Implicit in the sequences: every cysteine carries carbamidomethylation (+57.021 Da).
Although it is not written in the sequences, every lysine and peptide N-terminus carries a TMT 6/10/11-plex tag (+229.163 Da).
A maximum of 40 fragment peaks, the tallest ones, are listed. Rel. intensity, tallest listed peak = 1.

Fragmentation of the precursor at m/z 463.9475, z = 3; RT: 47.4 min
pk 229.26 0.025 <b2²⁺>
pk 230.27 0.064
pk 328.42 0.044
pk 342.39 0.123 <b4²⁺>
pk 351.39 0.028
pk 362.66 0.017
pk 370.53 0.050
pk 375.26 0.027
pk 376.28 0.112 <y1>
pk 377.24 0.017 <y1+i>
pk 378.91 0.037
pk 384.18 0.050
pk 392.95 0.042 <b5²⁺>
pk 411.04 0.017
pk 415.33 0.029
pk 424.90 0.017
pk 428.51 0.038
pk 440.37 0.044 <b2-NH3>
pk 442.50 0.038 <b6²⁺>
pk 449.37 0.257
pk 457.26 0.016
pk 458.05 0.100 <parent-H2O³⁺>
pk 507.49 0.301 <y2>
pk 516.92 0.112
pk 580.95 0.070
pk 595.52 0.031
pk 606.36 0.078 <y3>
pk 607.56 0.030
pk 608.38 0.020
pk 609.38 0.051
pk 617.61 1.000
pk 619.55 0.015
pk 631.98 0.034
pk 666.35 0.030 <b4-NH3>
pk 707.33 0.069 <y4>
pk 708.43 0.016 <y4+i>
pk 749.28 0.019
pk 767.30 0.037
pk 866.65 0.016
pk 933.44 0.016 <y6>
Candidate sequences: {"ARPETVMK": "firm"}
Intensity explained: 32%
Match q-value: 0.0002
Protein: Arp2/3 complex 34 kDa subunit (PAPYR_7674, A0ABQ8UEU1)
Location: 246-253
Observed mass: 1388.821 Da

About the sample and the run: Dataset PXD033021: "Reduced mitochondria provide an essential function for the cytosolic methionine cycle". Taxon: Paratrimastix pyriformis. Sample details: material: cells; tmt channels: differential centrifugation subcellular fractions (LOPIT). The sample was digested using trypsin. MS/MS on Orbitrap Fusion, fragmentation by CID. Fragments were measured at unit resolution, so match them within 0.5 m/z.